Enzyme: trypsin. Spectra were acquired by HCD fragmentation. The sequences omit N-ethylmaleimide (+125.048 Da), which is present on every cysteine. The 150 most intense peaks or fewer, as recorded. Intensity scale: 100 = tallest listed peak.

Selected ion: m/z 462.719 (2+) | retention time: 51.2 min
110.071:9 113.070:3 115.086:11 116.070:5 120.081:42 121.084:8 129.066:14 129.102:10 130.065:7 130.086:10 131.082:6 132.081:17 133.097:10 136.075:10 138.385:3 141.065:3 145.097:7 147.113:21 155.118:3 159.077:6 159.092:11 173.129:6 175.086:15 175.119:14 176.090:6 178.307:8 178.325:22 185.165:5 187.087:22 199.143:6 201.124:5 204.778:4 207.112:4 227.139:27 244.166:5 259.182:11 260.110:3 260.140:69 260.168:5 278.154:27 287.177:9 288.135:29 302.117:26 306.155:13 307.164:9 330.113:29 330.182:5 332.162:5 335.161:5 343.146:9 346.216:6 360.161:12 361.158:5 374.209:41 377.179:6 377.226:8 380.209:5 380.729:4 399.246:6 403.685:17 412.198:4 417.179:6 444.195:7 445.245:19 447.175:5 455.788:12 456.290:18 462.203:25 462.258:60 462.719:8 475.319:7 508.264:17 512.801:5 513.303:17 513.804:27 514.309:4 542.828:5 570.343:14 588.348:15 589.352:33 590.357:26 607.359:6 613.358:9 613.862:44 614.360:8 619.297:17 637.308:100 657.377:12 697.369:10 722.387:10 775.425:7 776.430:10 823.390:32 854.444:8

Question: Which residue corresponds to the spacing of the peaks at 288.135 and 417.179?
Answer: The peaks are 129.044 apart, matching glutamate (E) with residue mass 129.043.

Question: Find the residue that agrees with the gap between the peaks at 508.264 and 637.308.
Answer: A difference of 129.044 is observed; it matches glutamate (E), residue mass 129.043.

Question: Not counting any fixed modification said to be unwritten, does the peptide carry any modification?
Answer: The answer is no.

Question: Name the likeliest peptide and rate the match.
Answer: TWEMVMK, 0.99

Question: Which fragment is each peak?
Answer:
129.102 → y1-H2O
130.086 → y1-NH3
147.113 → y1
159.092 → imm(W)
260.140 → a2
278.154 → y2
288.135 → b2
360.161 → int(EMV)
377.226 → y3
403.685 → y6-NH3^2+
412.198 → y6^2+
417.179 → b3
447.175 → int(WEM)
462.719 → p^2+
508.264 → y4
619.297 → y5-H2O
637.308 → y5
823.390 → y6

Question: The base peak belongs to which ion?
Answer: At m/z 637.308 the ion is y5, which denotes the last 5 residues (EMVMK), charge 1+.

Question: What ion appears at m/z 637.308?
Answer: The peak at m/z 637.308 comes from y5, that is, the last 5 residues (EMVMK), charge 1+.

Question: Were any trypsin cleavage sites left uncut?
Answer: It has none.